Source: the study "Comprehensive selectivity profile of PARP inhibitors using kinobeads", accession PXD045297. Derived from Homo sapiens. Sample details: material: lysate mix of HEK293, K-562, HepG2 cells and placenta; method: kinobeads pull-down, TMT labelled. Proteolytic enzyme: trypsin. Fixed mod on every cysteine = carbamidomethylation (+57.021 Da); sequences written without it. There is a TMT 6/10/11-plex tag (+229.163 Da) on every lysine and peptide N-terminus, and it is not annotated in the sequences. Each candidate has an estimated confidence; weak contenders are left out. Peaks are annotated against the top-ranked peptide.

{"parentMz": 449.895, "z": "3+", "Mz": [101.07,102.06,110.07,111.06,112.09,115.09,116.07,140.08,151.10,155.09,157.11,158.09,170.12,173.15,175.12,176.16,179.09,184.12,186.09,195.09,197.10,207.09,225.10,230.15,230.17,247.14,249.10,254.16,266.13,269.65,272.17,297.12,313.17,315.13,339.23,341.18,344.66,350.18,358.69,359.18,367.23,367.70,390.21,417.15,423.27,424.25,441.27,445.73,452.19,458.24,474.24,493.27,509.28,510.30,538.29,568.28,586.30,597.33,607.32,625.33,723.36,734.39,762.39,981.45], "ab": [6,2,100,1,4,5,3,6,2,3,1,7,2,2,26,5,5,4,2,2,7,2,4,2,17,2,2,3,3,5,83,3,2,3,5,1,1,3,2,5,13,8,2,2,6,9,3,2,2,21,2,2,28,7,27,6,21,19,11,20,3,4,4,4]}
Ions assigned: y_1 (175.12), y_2 (272.17), y_4 (458.24), y_5 (586.30), y_6 (723.36), y_9 (981.45), b_1 (367.23), b_1^2 (184.12), b_2 (424.25), b_3 (538.29), b_3^2 (269.65), b_4 (625.33), b_4^2 (313.17), b_5 (762.39), b_6^2 (445.73), b_7^2 (474.24), y_1-H2O (157.11), y_1-NH3 (158.09), y_2-H2O (254.16), y_5-H2O (568.28), b_4-H2O (607.32), a_1 (339.23), a_3 (510.30), a_4 (597.33), a_5 (734.39), internal-QG (186.09), internal-SH-CO (197.10), internal-SH-H2O (207.09), internal-SH (225.10), internal-HQ (266.13), internal-QGE-H2O (297.12), internal-QGE (315.13), internal-HQGE (452.19), Imm-Q (101.07), Imm-E (102.06), Imm-H (110.07), Imm-R-NH3 (112.09), tag ion (230.17)
Candidate peptides:
* HGNSHQGEPR (0.99)
Calculated mass: 1346.6642 Da | Share of listed intensity explained: 82% | From protein: Keratin, type I cytoskeletal 10 (KRT10, P13645) | Location: 185-194 | Organism: Homo sapiens | Precursor neutral mass: 1346.663 Da